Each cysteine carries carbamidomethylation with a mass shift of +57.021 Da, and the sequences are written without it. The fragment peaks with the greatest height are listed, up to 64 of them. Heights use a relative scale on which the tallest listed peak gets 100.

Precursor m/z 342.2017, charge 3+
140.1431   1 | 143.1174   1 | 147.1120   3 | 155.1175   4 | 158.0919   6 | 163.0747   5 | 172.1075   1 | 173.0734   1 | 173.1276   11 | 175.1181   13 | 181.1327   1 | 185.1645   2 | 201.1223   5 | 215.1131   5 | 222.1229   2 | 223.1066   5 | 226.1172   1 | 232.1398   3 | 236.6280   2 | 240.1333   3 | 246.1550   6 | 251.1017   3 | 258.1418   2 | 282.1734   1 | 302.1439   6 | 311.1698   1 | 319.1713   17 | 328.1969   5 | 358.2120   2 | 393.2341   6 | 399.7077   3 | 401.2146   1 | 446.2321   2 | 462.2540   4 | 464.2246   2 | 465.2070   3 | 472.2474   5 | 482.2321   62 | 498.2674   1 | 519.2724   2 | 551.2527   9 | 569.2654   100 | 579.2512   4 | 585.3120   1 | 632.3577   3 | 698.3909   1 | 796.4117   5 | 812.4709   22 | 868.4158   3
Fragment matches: y1 147.11, y4 462.25, y5 519.27, y6 632.36, b3 393.23, b5^2 282.17, y2-H2O 258.14
Possible sequences:
#1 RVHLGSVEK | 90%
PTMs: none
Elemental formula: C44H77N15O13
Calculated monoisotopic mass: 1023.5825 Da
Explained intensity: 6%
Bonds covered: 4 of 8
From protein: Nephrin (NPHS1, O60500)
Residues: 496-504
Residues the ladder does not order: R1-H3, S6-E8

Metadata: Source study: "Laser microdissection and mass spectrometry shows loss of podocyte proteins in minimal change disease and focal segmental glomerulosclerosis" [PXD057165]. Organism of origin: Homo sapiens. Recorded for this sample: material: kidney glomeruli (laser-microdissected, FFPE biopsy); clinical group: control (time zero kidney transplant). Digestion enzyme: trypsin. Analysis was carried out on Q Exactive.